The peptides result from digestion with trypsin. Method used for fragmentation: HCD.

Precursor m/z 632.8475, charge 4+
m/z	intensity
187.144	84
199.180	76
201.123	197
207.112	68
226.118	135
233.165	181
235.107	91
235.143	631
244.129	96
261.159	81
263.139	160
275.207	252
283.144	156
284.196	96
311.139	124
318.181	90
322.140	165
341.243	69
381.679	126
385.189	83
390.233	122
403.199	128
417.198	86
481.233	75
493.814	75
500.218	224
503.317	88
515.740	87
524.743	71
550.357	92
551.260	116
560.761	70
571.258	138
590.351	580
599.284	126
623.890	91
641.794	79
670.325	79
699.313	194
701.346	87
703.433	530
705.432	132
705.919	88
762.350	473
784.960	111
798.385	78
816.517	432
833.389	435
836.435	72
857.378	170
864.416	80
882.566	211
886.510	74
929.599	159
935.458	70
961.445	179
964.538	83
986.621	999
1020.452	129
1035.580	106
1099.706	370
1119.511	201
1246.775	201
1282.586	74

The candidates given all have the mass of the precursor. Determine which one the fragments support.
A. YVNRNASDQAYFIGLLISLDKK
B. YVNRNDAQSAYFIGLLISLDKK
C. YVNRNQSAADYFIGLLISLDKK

Choice B (YVNRNDAQSAYFIGLLISLDKK).

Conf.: highly likely, 90%
Fragment ions: 201.123 int IS, 207.112 int AY-28, 233.165 int FI-28, 235.107 int AY, 235.143 a2, 244.129 int DK, 261.159 int FI, 263.139 b2, 275.207 y2, 283.144 int YF-28, 284.196 int IGL, 311.139 int YF, 318.181 int FIG, 322.140 int SAY, 381.679 b6^2, 390.233 y3, 417.198 b7^2, 493.814 y9^2, 500.218 int NRND, 503.317 y4, 515.740 b9-18^2, 524.743 b9^2, 550.357 y10^2, 551.260 b10-18^2, 590.351 y5, 623.890 y11^2, 641.794 b11^2, 703.433 y6, 762.350 b6, 816.517 y7, 833.389 b7, 929.599 y8, 961.445 b8, 986.621 y9, 1099.706 y10, 1119.511 b10, 1246.775 y11, 1282.586 b11